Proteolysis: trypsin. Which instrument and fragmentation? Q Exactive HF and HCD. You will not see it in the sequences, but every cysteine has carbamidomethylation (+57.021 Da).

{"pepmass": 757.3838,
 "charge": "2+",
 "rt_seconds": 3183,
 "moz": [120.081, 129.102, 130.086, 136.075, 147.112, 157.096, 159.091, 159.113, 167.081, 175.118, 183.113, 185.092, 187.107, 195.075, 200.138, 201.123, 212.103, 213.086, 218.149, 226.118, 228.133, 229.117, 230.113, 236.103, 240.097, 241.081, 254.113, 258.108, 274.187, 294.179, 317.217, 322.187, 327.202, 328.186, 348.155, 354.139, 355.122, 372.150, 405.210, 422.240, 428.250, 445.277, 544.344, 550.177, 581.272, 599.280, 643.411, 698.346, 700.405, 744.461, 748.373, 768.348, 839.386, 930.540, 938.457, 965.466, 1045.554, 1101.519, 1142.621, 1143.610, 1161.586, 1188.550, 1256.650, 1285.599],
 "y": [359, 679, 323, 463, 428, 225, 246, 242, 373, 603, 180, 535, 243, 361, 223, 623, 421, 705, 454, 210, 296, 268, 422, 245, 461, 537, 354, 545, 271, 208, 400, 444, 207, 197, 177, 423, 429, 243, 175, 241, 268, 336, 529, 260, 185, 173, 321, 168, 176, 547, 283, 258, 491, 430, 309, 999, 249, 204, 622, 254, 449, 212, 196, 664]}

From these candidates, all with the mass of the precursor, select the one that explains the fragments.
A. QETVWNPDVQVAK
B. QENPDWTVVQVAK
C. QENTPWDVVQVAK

The answer is QENPDWTVVQVAK, option B. Count of matched b and y ions: 7 for A, 12 for B and 10 for C.

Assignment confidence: 99%
Peak identities: 213.086 internal-PD; 129.102 y1-H2O; 201.123 y2-NH3; 1142.621 y10; 744.461 y7; 258.108 b2; 241.081 b2-NH3; 185.092 internal-PD-CO; 544.344 y5; 240.097 b2-H2O; 218.149 y2; 930.540 y8; 355.122 b3-NH3; 147.112 y1; 354.139 b3-H2O; 230.113 a2; 212.103 internal-NP; 317.217 y3; 445.277 y4; 130.086 y1-NH3; 643.411 y6; 228.133 internal-VQ; 748.373 p-H2O(2+); 428.250 y4-NH3; 159.091 imm. W; 372.150 b3; 200.138 y2-H2O; 327.202 internal-VVQ; 1256.650 y11; 599.280 internal-PDWTV; 698.346 internal-PDWTVV